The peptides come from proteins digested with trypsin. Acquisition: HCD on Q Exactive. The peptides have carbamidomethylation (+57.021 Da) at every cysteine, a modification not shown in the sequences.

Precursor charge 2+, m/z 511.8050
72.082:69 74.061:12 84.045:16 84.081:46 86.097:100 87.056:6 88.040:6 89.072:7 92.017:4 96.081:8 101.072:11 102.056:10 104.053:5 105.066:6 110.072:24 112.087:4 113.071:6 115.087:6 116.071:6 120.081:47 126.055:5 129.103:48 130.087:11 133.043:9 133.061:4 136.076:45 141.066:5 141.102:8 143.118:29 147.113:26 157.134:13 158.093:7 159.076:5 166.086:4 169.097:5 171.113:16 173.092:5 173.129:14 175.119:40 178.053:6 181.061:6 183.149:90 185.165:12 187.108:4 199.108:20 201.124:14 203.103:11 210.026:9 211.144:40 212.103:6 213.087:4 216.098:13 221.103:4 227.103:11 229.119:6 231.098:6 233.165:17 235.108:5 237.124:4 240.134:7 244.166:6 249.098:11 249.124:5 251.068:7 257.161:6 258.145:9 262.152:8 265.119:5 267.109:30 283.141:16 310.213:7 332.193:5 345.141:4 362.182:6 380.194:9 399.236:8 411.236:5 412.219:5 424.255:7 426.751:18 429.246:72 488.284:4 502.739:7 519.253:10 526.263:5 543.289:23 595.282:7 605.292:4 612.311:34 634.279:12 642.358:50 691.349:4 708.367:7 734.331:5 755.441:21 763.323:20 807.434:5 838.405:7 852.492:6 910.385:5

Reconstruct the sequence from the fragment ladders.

The neutral mass calculated from the precursor m/z 511.8050 and charge 2+ is 1021.595 Da.

Here is the y series, read from the C-terminus and starting from water plus a proton (19.018):
y1 147.113: +128.095 = K
y3 332.193: +185.080 = possibly A + N, or G + Q (order not shown)
y4 429.246: +97.053 = P
y5 543.289: +114.043 = N
y6 642.358: +99.069 = V
y7 755.441: +113.083 = L/I
y8 852.492: +97.051 = P
From: last y ion; to: whole peptide (MH+); difference: 170.11 = possibly A + V, or G + L/I (order not shown)

That gives [170.11]PLVNP[185.080]K; these steps do not settle the rest. Leu and Ile weigh the same, so both are written L.

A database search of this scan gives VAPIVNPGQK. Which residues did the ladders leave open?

The gap of 170.11 is VA, calculated 170.106.
The gap of 185.080 is GQ, calculated 185.080.
Calculated mass 1021.592 Da; observed 1021.595 Da.

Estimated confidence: high, 99%
Peak assignments: 147.113 (y1), 332.193 (y3), 429.246 (y4), 543.289 (y5), 642.358 (y6), 755.441 (y7), 852.492 (y8), 426.751 (y8++), 171.113 (b2), 129.103 (y1-H2O), 130.087 (y1-NH3), 257.161 (y2-H2O), 258.145 (y2-NH3), 411.236 (y4-H2O), 412.219 (y4-NH3), 526.263 (y5-NH3), 143.118 (a2), 283.141 (internal PGQ), 310.213 (internal PIV), 424.255 (internal PIVN), 72.082 (imm. V), 84.045 (imm. Q-NH3), 84.081 (imm. K-NH3), 86.097 (imm. L/I), 87.056 (imm. N), 101.072 (imm. Q)